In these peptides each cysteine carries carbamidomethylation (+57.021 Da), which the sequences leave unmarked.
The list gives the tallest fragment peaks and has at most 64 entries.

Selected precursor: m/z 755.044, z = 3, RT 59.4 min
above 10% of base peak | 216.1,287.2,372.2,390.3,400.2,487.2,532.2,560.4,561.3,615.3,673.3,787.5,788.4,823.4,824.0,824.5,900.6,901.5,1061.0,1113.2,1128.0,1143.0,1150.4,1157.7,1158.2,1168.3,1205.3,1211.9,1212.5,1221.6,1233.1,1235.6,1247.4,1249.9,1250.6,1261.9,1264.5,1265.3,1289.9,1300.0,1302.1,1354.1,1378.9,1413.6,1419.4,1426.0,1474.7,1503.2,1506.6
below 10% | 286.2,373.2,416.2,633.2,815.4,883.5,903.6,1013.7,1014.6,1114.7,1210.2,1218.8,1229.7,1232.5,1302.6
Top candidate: SGAAISMPGMMDTILNLGLNEK (confidence 0.99)
Backbone bonds with an ion: 13 of 21
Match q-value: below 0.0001
Organism: Nitrosopumilus maritimus
Annotation: b(3)+ (216.1), b(4)+ (287.2), y(3)-H2O+ or a(5)+ (372.2), y(3)+ (390.3), b(5)+ (400.2), b(6)+ (487.2), y(5)+ (560.4), y(5)+ M+1 (561.3), y(11)++ (615.3), y(6)+ or b(14)-H2O++ (673.3), y(7)+ (787.5), y(7)+ M+1 (788.4), y(15)++ (823.4), y(8)-NH3+ (883.5), y(8)+ (900.6), y(8)+ M+1 (901.5), b(10)+ (903.6), y(9)+ (1013.7), y(10)+ (1114.7), y(11)+ (1229.7), b(13)-H2O+ (1232.5), b(13)+ (1250.6)

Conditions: This one is from Nitrosopumilus maritimus SCM1. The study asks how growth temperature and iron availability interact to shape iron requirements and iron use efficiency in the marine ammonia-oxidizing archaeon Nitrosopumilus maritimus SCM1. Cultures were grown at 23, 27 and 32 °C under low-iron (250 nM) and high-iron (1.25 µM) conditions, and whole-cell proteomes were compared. Sample details: strain: SCM1; material: whole cells; medium: trace metal clean medium with 1 mM ammonia. The peptides result from digestion with trypsin. Instrument used: Orbitrap Fusion. Low-resolution MS/MS; allow 0.5 m/z on fragment masses.